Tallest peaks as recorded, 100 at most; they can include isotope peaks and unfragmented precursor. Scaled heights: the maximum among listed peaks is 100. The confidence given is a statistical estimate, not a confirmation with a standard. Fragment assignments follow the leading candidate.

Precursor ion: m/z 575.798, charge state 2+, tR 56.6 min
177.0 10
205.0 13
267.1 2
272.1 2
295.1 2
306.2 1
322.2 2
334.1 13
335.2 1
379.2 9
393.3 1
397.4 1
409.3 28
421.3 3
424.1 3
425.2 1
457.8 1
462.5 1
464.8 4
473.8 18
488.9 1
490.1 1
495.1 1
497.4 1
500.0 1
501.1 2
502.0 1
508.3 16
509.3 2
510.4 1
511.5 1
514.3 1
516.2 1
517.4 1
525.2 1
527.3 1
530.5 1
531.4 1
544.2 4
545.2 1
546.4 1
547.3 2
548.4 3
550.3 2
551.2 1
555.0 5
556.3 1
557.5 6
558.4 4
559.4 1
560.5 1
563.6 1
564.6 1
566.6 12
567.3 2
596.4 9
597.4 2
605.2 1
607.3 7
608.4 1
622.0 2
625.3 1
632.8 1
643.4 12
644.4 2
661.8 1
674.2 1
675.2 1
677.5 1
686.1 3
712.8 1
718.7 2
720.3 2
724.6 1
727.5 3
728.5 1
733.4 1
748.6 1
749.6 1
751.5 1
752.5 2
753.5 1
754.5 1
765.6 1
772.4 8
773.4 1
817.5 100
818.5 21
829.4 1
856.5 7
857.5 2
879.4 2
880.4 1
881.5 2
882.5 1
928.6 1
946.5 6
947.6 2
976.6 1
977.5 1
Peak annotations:
* 379.2 = y_3 +GFR
* 508.3 = y_4 +E
* 607.3 = y_5 +V
* 720.3 = y_6 +L
* 817.5 = y_7 +P
* 409.3 = y_7^2+
* 946.5 = y_8 +E
* 473.8 = y_8^2+
* 547.3 = y_9^2+ +F
* 205.0 = b_2 +GF
* 334.1 = b_3 +E
* 544.2 = b_5 +PL
* 643.4 = b_6 +V
* 772.4 = b_7 +E
* 295.1 = y_5-H2O^2+
* 464.8 = y_8-H2O^2+
* 177.0 = a_2
* 566.6 = precursor-H2O^2+
* 509.3 = y_4 13C
* 545.2 = b_5 13C
* 608.4 = y_5 13C
* 644.4 = b_6 13C
* 773.4 = b_7 13C
* 818.5 = y_7 13C
* 947.6 = y_8 13C
What it could be:
1. GFEPLVEGFR [0.99]
Mods: none | Share of listed intensity explained: 72% | Order taken from the database: G8-R10

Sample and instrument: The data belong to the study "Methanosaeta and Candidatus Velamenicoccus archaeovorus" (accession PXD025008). The proteins had been digested by trypsin. The spectra come from LTQ Orbitrap Velos, and fragmentation was by CID. Fragment tolerance: 0.5 m/z.